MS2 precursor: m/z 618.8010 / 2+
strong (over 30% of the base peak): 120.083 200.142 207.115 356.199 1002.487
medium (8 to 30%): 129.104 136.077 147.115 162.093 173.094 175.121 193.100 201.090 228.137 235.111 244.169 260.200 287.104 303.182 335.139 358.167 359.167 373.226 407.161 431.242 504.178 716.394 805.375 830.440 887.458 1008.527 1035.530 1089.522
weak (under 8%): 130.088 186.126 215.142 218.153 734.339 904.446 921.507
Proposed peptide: FSDGNVWQGAR
Chance of being right: 0.99
Formula: C54H77N17O17
Monoisotopic mass: 1235.5683 Da
Share of listed intensity explained: 53%
Cleavages seen: 8 of 10
Neutral mass: 1235.587 Da
Peak assignments:
- y1, 175.121
- y3, 303.182
- y4, 431.242
- y6, 716.394
- y7, 830.440
- y8, 887.458
- y9, 1002.487
- y10, 1089.522
- b2, 235.111
- b4, 407.161
- b5-NH3, 504.178
- a2, 207.115
- int. DGN, 287.104
- immonium F, 120.083

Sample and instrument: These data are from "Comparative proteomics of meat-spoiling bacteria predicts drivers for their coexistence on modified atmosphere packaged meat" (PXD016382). Experimental condition: material: bacterial cells; medium: meat simulation medium; time: exponential growth phase. Digest: trypsin. Fragment spectra were generated by HCD and measured on Q Exactive HF-X.